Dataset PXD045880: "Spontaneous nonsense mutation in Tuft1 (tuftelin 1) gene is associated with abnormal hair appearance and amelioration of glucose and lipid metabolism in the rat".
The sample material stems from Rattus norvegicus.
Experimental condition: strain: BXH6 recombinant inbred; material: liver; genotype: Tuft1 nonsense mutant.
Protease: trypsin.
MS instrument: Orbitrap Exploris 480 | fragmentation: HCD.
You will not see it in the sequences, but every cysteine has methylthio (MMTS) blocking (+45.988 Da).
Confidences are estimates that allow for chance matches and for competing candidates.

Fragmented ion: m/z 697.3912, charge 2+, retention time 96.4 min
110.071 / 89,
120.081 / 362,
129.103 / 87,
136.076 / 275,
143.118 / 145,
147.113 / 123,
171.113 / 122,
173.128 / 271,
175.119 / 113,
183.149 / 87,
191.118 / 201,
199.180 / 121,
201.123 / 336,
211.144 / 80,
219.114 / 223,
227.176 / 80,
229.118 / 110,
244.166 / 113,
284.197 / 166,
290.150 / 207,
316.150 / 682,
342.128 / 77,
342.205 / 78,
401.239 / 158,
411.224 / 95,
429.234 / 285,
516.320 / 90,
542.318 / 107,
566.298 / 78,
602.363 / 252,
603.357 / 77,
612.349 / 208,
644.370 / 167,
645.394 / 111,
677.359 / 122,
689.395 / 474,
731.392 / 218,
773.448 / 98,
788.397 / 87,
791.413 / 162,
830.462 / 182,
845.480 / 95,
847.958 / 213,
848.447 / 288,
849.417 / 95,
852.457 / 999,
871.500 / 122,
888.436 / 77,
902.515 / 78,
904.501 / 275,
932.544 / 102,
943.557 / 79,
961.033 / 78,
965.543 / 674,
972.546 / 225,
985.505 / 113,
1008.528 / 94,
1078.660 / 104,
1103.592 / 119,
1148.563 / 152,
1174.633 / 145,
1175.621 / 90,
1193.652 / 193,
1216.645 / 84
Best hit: SIDIAHTNLKPGK
Confidence: very likely
Formula: C61H104N18O19
Monoisotopic mass: 1392.7725 Da
Precursor mass error: -3.3 ppm
Explained intensity: 26%
Bonds covered: 4 of 12
Protein: Neutral ceramidase (Asah2, Q91XT9)
Order taken from the database: S1-I2, A5-G12
Assigned peaks:
imm H: 110.07
y1-H2O: 129.10
y1: 147.11
a2: 173.13
b2: 201.12
b3: 316.15
internal IDI: 342.21
a4: 401.24
b4-H2O: 411.22
b4: 429.23
y9: 965.54
y11: 1193.65